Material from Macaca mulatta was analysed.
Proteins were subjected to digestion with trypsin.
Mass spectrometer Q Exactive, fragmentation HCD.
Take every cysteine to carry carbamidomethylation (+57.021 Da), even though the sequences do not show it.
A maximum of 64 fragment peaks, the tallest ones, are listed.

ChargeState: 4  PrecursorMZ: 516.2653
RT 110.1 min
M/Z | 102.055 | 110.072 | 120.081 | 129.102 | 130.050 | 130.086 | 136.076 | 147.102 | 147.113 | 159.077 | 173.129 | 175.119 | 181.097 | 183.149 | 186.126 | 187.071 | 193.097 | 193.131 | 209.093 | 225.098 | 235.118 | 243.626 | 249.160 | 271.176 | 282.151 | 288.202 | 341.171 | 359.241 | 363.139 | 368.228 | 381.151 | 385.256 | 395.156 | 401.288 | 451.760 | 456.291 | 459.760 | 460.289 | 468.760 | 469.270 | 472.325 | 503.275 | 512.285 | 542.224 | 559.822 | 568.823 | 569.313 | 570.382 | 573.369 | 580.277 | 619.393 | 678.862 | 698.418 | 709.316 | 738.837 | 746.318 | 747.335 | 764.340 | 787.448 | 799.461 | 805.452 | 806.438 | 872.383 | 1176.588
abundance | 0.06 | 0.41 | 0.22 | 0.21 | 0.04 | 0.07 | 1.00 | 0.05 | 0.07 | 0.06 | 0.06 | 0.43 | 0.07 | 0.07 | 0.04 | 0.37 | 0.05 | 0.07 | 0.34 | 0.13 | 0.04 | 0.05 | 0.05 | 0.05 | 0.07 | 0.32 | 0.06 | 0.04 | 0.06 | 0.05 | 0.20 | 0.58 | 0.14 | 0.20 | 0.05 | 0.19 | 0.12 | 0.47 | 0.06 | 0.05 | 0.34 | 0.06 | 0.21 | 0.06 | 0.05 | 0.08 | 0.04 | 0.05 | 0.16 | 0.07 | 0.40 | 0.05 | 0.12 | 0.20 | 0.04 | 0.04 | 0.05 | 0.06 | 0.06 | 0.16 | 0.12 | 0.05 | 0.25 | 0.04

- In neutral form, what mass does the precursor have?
  It is 2061.032 Da, since (m/z − 1.00728) × 4 gives that value.

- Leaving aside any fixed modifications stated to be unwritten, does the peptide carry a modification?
  No modification to report.

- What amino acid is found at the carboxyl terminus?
  R, arginine.

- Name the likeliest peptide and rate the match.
  DQHPIDGYLSHTELAPLR - 0.99

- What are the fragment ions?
  102.055 E immonium, 110.072 H immonium, 136.076 Y immonium, 175.119 y1, 193.131 y3++, 225.098 int SH, 235.118 int HP, 271.176 y2-NH3, 288.202 y2, 363.139 b3-H2O, 368.228 y3-NH3, 381.151 b3, 385.256 y3, 456.291 y4, 459.760 y8-H2O++, 468.760 y8++, 503.275 y9-H2O++, 512.285 y9++, 559.822 y10-H2O++, 568.823 y10++, 678.862 y12++, 698.418 y6, 746.318 b7-NH3, 747.335 b13++, 799.461 y7